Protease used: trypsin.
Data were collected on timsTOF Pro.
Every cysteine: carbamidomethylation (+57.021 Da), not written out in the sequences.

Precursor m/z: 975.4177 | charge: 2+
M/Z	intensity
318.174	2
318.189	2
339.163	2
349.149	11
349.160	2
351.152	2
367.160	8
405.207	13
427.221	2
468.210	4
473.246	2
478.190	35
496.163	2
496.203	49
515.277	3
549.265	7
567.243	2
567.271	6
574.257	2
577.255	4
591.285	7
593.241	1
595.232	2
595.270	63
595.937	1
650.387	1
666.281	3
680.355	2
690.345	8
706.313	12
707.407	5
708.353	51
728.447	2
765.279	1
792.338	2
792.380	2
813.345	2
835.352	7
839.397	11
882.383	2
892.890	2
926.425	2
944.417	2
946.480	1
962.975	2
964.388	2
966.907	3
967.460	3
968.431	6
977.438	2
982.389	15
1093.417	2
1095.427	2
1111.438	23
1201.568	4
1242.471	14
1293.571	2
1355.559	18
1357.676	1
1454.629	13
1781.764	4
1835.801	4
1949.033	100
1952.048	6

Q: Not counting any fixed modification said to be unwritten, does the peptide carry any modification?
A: Reportable modification: yes; cyclisation to pyroglutamate on the N-terminus and oxidation on M10.

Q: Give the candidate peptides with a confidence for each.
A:
* (-17.03)-QGPTEVLMEM(+15.99)EDWSGNK (firm, 99%)

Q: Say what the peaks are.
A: b6 at 595.270, b7 at 708.353, b5 at 496.203, b5-H2O at 478.190, y9 at 1111.438, y11 at 1355.559, y8 at 982.389, y10 at 1242.471, y4 at 405.207, y12 at 1454.629, y6 at 706.313, b8 at 839.397, b4-H2O at 349.149, b4 at 367.160, b7-H2O at 690.345, y5 at 591.285, y7 at 835.352, a6 at 567.271, b9 at 968.431, b6-H2O at 577.255, a5 at 468.210, y15 at 1781.764, precursor-NH3 2+ at 966.907, y13 2+ at 792.338, y3 at 318.174, y8-H2O at 964.388, y5-NH3 at 574.257, y9-H2O at 1093.417, a7 at 680.355, a4 at 339.163, y15-H2O 2+ at 882.383

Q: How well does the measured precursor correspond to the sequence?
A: By calculation the m/z is 975.4164, which means an error of +1.3 ppm.

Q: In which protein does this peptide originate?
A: Fibrinogen C-terminal domain-containing protein (LOC118959894, A0A8K9XR37, Oncorhynchus mykiss), residues 330 to 346 (not unique: other genes encoding it, 5).